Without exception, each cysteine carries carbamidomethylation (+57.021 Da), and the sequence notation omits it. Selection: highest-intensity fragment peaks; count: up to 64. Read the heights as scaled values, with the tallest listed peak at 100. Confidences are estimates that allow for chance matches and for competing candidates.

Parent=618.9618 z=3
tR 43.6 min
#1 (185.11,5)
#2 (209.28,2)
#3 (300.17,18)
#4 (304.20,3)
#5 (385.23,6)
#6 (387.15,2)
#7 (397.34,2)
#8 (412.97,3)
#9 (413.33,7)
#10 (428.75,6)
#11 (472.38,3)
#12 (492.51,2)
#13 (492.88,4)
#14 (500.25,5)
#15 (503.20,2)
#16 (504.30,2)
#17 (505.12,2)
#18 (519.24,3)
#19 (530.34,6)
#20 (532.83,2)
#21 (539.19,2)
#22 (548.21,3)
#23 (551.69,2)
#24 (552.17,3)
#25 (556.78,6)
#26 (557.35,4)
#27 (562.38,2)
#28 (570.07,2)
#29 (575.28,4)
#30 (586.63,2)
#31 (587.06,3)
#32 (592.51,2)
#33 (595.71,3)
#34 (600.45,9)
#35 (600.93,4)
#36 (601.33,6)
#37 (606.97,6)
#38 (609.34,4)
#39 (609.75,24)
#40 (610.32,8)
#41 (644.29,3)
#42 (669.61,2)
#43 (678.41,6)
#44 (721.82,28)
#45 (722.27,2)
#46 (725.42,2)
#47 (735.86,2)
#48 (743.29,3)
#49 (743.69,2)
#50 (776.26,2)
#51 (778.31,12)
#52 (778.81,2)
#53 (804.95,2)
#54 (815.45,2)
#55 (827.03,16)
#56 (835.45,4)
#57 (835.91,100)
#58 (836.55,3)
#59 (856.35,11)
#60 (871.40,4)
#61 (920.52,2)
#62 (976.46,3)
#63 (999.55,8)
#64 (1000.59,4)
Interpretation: AIDLSQDQKPDNPEER - 0.99
Molecular formula: C76H123N23O31
Calculated monoisotopic mass: 1853.8755 Da
Explained intensity: 65%
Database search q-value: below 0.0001
Source protein: PPM-type phosphatase domain-containing protein (AB1Y20_020977, A0AB34JK03)
Order not shown by the fragments: A1-I2, Q6-D7, P10-D11, P13-E14, E15-R16
Interpreted peaks: y14++ = 835.91 | y12++ = 721.82 | b3+ = 300.17 | y14-H2O++ = 827.03 | y13++ = 778.31 | y7+ = 856.35 | a6+ = 600.45 | b6-H2O+ = 610.32 | b9+ = 999.55 | b4+ = 413.33 | y4+ = 530.34 | y7++ = 428.75 | y11++ = 678.41 | y9++ = 556.78 | b2+ = 185.11 | b9+ isotope = 1000.59 | y8++ = 492.88 | b8+ = 871.40 | b7+ = 743.29 | y5+ = 644.29 | y2+ = 304.20

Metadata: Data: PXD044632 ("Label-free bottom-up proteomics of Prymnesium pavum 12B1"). This sample is of Prymnesium parvum origin. Sample details: strain: 12B1; material: lyophilized cell pellet; extract: tryptic peptides (urea/SDS lysate). enzyme=trypsin. Data were collected with CID fragmentation on Orbitrap Fusion. Fragments were measured at unit resolution, so match them within 0.5 m/z.